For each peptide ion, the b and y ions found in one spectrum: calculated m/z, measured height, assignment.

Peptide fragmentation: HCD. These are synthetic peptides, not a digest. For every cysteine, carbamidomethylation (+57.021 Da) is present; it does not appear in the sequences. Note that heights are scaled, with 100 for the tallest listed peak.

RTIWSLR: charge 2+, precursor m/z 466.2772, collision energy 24
175.119	100	y1
258.156	4	b2
288.203	4	y2
322.679	2	b5^2
371.240	9	b3
375.235	4	y3
557.319	18	b4
561.314	13	y4
644.352	33	b5
674.398	21	y5
757.436	81	b6
775.446	60	y6

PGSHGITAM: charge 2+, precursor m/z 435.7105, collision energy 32
150.058	100	y1
155.081	5	b2
190.090	3	b4^2
218.601	13	b5^2
221.095	30	y2
242.114	3	b3
275.143	17	b6^2
315.157	1	y6^2
322.143	5	y3
325.666	19	b7^2
361.185	9	b8^2
379.172	14	b4
436.194	68	b5
549.278	27	b6
650.326	14	b7
721.363	9	b8
773.361	2	y8

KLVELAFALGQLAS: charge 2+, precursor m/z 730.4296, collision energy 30
106.050	5	y1
177.087	19	y2
242.186	3	b2
290.171	9	y3
341.255	9	b3
401.247	6	b7^2
436.766	31	b8^2
470.297	10	b4
475.251	5	y5
493.308	28	b9^2
521.818	18	b10^2
583.381	22	b5
585.848	16	b11^2
642.390	25	b12^2
654.419	28	b6
659.372	3	y7
801.487	32	b7
806.441	4	y8
872.524	97	b8
985.608	54	b9
1042.630	26	b10
1170.688	100	b11
1283.772	10	b12

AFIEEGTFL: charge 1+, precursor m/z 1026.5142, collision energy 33
219.113	100	b2
279.170	31	y2
332.197	50	b3
380.218	2	y3
461.239	28	b4
566.282	3	y5
590.282	11	b5
647.304	3	b6
695.325	1	y6
748.351	6	b7
895.420	1	b8

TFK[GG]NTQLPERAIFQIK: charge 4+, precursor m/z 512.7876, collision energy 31
147.113	9	y1
249.123	5	b2
260.197	6	y2
353.680	4	b5^2
367.885	8	y9^3
417.709	1	b6^2
474.251	1	b7^2
491.261	3	b3
502.798	2	y8^2
535.324	3	y4
551.324	100	y9^2
600.676	3	y14^3
605.304	3	b4
607.866	34	y10^2
648.408	1	y5
649.699	2	y15^3
671.896	8	y11^2
722.420	4	y12^2
779.441	4	y13^2
834.410	5	b6
1101.641	2	y9

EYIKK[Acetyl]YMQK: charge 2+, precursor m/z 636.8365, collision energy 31
147.113	32	y1
275.171	22	y2
293.113	70	b2
406.212	27	y3
434.241	33	y6^2
490.784	42	y7^2
534.292	3	b4
569.275	42	y4
572.315	27	y8^2
704.398	12	b5
739.381	78	y5
867.476	100	y6
980.560	42	y7
998.502	9	b7
1126.560	5	b8
1143.623	2	y8

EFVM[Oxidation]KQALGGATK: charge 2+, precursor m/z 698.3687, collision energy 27
147.113	33	y1
248.160	50	y2
277.118	67	b2
376.187	17	b3
433.241	67	y5
510.779	67	y10^2
546.325	33	y6
560.313	100	y11^2
617.362	50	y7
633.847	50	y12^2
745.420	67	y8
873.515	50	y9
1020.551	33	y10